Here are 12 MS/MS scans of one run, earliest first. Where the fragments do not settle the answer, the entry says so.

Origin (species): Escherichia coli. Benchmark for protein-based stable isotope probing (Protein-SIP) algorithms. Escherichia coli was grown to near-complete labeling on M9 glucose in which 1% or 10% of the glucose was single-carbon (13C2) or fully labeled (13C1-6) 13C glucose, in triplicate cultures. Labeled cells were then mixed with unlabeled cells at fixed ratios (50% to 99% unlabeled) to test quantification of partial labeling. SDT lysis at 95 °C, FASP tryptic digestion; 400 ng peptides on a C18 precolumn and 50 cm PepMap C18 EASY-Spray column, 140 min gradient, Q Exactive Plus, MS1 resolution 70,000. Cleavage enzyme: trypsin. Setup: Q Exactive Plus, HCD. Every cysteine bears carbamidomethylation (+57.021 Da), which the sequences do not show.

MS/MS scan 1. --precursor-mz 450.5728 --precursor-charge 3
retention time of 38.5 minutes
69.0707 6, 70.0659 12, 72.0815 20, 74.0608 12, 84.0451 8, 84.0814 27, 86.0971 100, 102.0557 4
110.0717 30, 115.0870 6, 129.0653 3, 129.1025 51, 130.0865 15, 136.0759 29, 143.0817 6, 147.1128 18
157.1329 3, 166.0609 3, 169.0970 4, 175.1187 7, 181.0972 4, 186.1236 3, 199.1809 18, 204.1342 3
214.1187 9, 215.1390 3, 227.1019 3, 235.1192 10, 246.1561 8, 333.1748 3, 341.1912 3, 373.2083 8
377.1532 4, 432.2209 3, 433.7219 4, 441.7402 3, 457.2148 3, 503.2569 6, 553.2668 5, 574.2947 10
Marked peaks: 147.11 [y1], 74.06 [y1^2], 373.21 [y3], 433.72 [y7^2], 129.10 [y1-H2O], 130.09 [y1-NH3], 553.27 [y9-H2O^2], 199.18 [a2], 227.10 [int EP], 70.07 [immonium P], 84.05 [immonium E-H2O], 84.08 [immonium K-NH3], 86.10 [immonium L/I], 102.06 [immonium E], 110.07 [immonium H]
Likeliest peptide: IIEQHINEPEK
Chance of being right: 90%
Precursor mass error: -1.6 ppm
Intensity explained: 66%
Bond coverage: 3 of 10
Species: Escherichia coli
Measured neutral mass: 1348.697 Da
Probably mixed in: AAALAAADAR (2+), giving 143.08 [b2], 175.12 [y1], 214.12 [b3], 246.16 [y2], 432.22 [y4], 503.26 [y5], 574.29 [y6]

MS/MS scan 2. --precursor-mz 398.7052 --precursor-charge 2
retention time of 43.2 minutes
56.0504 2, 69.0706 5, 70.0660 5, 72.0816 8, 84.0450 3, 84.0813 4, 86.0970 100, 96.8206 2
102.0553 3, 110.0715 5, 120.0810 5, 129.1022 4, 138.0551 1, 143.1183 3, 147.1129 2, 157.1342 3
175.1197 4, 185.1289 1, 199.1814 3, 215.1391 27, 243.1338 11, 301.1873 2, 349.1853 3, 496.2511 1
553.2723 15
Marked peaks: 147.11 [y1], 301.19 [y3], 349.19 [b3], 129.10 [y1-H2O], 70.07 [immonium P], 84.08 [immonium K-NH3]
Likeliest peptide: KGYM[Oxidation]PGK
Chance of being right: 65%
Alternatives: IEGFSSR picked at isotope +1 (10%); another sequence or form (25%)
The evidence is split between these peptides.
Measured neutral mass: 795.396 Da

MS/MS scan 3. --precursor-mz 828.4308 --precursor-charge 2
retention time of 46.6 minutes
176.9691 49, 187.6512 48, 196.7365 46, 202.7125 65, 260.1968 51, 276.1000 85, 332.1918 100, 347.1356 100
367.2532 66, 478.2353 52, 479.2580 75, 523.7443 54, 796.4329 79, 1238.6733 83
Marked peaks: 260.20 [y2], 1238.67 [y11], 276.10 [b2], 347.14 [b3], 796.43 [prec-CH4SO^2]
Likeliest peptide: M[Oxidation]QAASGQLQQSHLLK
Chance of being right: 90%
Precursor mass error: +0.6 ppm
Intensity explained: 42%
Bond coverage: 4 of 14
Species: Escherichia coli
Measured neutral mass: 1654.847 Da

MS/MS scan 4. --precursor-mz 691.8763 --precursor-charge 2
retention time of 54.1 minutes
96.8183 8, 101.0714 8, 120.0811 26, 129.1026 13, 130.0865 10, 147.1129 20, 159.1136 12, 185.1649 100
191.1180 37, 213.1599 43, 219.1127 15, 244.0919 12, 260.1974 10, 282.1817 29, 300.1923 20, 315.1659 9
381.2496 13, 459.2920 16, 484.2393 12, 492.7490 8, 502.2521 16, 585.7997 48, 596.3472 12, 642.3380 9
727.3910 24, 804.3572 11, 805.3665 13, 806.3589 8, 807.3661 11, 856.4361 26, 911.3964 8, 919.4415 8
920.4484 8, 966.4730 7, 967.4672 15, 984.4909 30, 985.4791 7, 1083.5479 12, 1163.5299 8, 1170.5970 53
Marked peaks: 147.11 [y1], 260.20 [y2], 459.29 [y4], 596.35 [y5], 727.39 [y6], 856.44 [y7], 984.49 [y8], 492.75 [y8^2], 1083.55 [y9], 1170.60 [y10], 585.80 [y10^2], 642.34 [y11^2], 213.16 [b2], 300.19 [b3], 129.10 [y1-H2O], 130.09 [y1-NH3], 966.47 [y8-H2O], 967.47 [y8-NH3], 484.24 [y8-NH3^2], 282.18 [b3-H2O], 381.25 [b4-H2O], 185.16 [a2], 315.17 [int SVQ], 101.07 [immonium Q]
Likeliest peptide: VISVQEMHAQIK
Chance of being right: 99%
Precursor mass error: -0.5 ppm
Intensity explained: 73%
Bond coverage: 10 of 11
Species: Escherichia coli
Measured neutral mass: 1381.738 Da

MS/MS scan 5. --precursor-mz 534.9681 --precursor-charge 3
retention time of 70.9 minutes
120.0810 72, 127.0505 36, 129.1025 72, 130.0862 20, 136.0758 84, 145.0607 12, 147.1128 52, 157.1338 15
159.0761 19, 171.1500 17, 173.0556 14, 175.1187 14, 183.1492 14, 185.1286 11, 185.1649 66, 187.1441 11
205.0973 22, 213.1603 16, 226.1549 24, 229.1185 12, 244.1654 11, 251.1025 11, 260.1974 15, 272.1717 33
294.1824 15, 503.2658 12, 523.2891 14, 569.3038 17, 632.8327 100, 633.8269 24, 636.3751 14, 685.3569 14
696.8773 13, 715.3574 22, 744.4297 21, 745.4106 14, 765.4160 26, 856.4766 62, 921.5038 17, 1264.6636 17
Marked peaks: 147.11 [y1], 294.18 [y2], 685.36 [y5], 1264.66 [y11], 632.83 [y11^2], 696.88 [y12^2], 745.41 [y13^2], 129.10 [y1-H2O], 130.09 [y1-NH3], 183.15 [a2], 120.08 [immonium F], 136.08 [immonium Y]
Likeliest peptide: IPKPPSQAVYEVFK
Chance of being right: 90%
Precursor mass error: +0.5 ppm
Intensity explained: 45%
Bond coverage: 6 of 13
Species: Escherichia coli
Measured neutral mass: 1601.882 Da

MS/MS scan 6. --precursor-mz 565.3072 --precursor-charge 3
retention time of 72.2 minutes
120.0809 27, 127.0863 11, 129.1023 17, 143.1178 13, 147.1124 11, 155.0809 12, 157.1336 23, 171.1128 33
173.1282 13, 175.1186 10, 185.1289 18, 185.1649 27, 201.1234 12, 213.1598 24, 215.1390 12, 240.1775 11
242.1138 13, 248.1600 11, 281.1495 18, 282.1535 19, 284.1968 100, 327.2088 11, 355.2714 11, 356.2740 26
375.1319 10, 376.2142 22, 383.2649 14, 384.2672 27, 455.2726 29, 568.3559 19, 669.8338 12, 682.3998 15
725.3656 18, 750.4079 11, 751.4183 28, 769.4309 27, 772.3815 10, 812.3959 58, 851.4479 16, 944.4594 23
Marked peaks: 147.11 [y1], 248.16 [y2], 725.37 [y6], 812.40 [y7], 455.27 [b4], 568.36 [b5], 682.40 [b6], 769.43 [b7], 129.10 [y1-H2O], 751.42 [b7-H2O], 376.21 [b7-H2O^2], 120.08 [immonium F]
Likeliest peptide: RAVQLNSLSGFCLTK
Chance of being right: 99%
Precursor mass error: +1.0 ppm
Intensity explained: 34%
Bond coverage: 8 of 14
Species: Escherichia coli
Measured neutral mass: 1692.900 Da

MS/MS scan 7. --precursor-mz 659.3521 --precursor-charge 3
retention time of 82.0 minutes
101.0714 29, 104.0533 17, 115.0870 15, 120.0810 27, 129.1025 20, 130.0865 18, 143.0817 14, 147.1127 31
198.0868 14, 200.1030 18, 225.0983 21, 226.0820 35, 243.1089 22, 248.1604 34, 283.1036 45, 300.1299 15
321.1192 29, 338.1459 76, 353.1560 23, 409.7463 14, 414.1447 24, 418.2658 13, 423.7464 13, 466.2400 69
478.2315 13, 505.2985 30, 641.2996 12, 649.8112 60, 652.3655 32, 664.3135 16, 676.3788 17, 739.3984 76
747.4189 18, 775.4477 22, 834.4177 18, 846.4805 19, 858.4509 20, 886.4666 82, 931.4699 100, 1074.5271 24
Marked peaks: 147.11 [y1], 478.23 [y4], 664.31 [y5], 834.42 [y7], 931.47 [y8], 353.16 [b3], 466.24 [b4], 676.38 [b6], 775.45 [b7], 846.48 [b8], 423.75 [b8^2], 129.10 [y1-H2O], 130.09 [y1-NH3], 198.09 [b2-H2O], 101.07 [immonium Q], 104.05 [immonium M]
Likeliest peptide: SQHLPLVAAQPGIWMAEK
Chance of being right: 99%
Precursor mass error: -0.2 ppm
Intensity explained: 37%
Bond coverage: 10 of 17
Species: Escherichia coli
Measured neutral mass: 1975.034 Da
Probably mixed in: QNGMFSFSGLTK (2+), giving 243.11 [b2], 248.16 [y2], 300.13 [b3], 418.27 [y4], 505.30 [y5], 652.37 [y6], 739.40 [y7], 886.47 [y8], 1074.53 [y10]

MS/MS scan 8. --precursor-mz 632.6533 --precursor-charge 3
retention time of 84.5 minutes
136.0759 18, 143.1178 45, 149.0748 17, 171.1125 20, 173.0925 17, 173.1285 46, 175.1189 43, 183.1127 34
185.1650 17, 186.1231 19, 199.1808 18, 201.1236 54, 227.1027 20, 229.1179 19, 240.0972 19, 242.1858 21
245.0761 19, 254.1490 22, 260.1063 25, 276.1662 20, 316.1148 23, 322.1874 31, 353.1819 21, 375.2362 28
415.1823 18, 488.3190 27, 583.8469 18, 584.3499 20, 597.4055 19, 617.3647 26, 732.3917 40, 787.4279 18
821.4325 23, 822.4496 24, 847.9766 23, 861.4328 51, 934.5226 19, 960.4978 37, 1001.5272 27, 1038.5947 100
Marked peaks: 175.12 [y1], 322.19 [y2], 186.12 [b2], 861.43 [b15^2]
Likeliest peptide: GKEFIQVAEEAEKDFR
Chance of being right: 60%
Alternatives: another sequence or form (40%)
Measured neutral mass: 1894.938 Da
Probably mixed in: MQTPHILIVEDELVTR (3+), giving 260.11 [b2], 276.17 [y2], 375.24 [y3], 488.32 [y4], 617.36 [y5], 732.39 [y6], 821.43 [b7], 934.52 [b8], 960.50 [y8]

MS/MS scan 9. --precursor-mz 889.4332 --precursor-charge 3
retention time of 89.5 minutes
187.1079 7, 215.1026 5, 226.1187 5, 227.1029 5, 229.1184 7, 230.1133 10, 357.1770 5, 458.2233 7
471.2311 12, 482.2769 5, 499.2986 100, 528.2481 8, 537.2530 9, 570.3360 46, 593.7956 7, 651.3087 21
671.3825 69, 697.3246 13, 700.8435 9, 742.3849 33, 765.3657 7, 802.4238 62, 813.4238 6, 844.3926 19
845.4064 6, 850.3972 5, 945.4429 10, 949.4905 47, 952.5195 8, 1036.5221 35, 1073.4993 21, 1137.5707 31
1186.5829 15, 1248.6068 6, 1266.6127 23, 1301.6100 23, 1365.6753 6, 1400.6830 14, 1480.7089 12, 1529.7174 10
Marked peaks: 499.30 [y4], 570.34 [y5], 671.38 [y6], 802.42 [y7], 949.49 [y8], 1036.52 [y9], 1137.57 [y10], 1266.61 [y11], 1365.68 [y12], 1480.71 [y13], 471.23 [b4], 697.32 [b6], 844.39 [b7], 945.44 [b8], 1073.50 [b9], 537.25 [b9^2], 1186.58 [b10], 593.80 [b10^2], 1301.61 [b11], 651.31 [b11^2], 1400.68 [b12], 700.84 [b12^2], 1529.72 [b13], 765.37 [b13^2], 1248.61 [y11-H2O], 528.25 [b9-H2O^2], 850.40 [b15-H2O^2], 187.11 [int DV-CO], 215.10 [int DV], 226.12 [int QP], 227.10 [int PE], 229.12 [int ID], 230.11 [int TQ], 357.18 [int QID], 458.22 [int TQID]
Likeliest peptide: ADRQPEFTQIDVETSFMTAPQVR
Chance of being right: 99%
Precursor mass error: -1.1 ppm
Intensity explained: 92%
Bond coverage: 15 of 22
Species: Escherichia coli
Measured neutral mass: 2665.278 Da

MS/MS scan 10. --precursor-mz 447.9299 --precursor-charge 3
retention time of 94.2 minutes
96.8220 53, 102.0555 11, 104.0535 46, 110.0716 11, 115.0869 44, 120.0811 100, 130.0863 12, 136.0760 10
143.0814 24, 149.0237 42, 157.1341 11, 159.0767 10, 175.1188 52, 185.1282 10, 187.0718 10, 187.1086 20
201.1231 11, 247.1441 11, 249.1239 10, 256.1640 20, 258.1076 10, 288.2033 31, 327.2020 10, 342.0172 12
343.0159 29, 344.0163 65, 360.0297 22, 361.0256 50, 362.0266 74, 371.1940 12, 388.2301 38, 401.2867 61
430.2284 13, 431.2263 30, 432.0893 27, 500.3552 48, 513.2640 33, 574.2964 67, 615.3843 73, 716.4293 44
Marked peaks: 175.12 [y1], 288.20 [y2], 401.29 [y3], 500.36 [y4], 615.38 [y5], 716.43 [y6], 143.08 [b2], 256.16 [b3], 327.20 [b4], 513.26 [b6], 115.09 [a2], 258.11 [int AAD], 371.19 [int LAAD]
Likeliest peptide: AALAADITDVIIR
Chance of being right: 99%
Precursor mass error: +1.1 ppm
Intensity explained: 37%
Bond coverage: 10 of 12
Species: Escherichia coli
Measured neutral mass: 1340.768 Da

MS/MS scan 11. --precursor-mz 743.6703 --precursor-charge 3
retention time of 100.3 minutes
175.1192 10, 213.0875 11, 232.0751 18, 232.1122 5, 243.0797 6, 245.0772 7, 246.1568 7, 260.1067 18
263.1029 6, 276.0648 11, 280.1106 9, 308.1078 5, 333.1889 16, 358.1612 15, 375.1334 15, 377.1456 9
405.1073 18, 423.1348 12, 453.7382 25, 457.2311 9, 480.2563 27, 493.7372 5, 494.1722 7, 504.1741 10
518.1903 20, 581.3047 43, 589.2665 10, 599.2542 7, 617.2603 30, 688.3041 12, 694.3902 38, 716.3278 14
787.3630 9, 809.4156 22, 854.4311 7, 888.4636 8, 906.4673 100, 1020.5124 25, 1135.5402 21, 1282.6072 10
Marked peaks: 175.12 [y1], 246.16 [y2], 333.19 [y3], 480.26 [y4], 581.30 [y5], 694.39 [y6], 809.42 [y7], 906.47 [y8], 453.74 [y8^2], 1020.51 [y9], 1135.54 [y10], 1282.61 [y11], 260.11 [b2], 375.13 [b3], 504.17 [b4], 617.26 [b5], 716.33 [b6], 787.36 [b7], 888.46 [y8-H2O], 599.25 [b5-H2O], 232.11 [a2], 589.27 [a5], 213.09 [int PD], 232.08 [int AC], 245.08 [int DE], 263.10 [int FD], 276.06 [int CD], 280.11 [int CF-CO], 308.11 [int CF], 358.16 [int DEL], 377.15 [int FDN], 405.11 [int CDE], 423.13 [int CFD], 457.23 [int DELV], 494.17 [int ACFD], 518.19 [int CDEL]
Likeliest peptide: VCDELVACFDNPDLTFSAR
Chance of being right: 99%
Precursor mass error: +0.6 ppm
Intensity explained: 95%
Bond coverage: 17 of 18
Species: Escherichia coli
Measured neutral mass: 2227.989 Da

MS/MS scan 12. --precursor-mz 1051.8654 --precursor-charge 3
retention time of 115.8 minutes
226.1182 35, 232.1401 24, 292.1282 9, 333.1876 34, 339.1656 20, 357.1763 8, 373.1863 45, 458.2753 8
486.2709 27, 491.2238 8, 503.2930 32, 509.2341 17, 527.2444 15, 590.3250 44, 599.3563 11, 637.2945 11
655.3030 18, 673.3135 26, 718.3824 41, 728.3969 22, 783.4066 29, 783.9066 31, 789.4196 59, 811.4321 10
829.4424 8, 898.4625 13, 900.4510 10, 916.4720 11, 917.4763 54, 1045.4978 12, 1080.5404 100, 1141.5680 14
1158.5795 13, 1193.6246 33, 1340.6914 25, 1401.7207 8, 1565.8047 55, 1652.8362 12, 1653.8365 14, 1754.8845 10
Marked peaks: 232.14 [y2], 333.19 [y3], 503.29 [y5], 590.33 [y6], 718.38 [y7], 789.42 [y8], 917.48 [y9], 1080.54 [y10], 1193.62 [y11], 1340.69 [y12], 1565.80 [y14], 783.41 [y14^2], 1652.84 [y15], 357.18 [b3], 673.31 [b6], 1045.50 [b9], 1158.58 [b10], 486.27 [y5-NH3], 900.45 [y9-NH3], 339.17 [b3-H2O], 527.24 [b5-H2O], 655.30 [b6-H2O], 226.12 [int QP], 292.13 [int YQ], 373.19 [int QPF], 491.22 [int YQAQ], 599.36 [int PFQLL], 728.40 [int PFQLLE], 783.91 [y14^2 isotope], 1653.84 [y15 isotope]
Likeliest peptide: ELNSTQPFQLLETSPQFIYQAQSGLTGR
Chance of being right: 99%
Precursor mass error: -1.1 ppm
Intensity explained: 89%
Bond coverage: 16 of 27
Species: Escherichia coli
Measured neutral mass: 3152.574 Da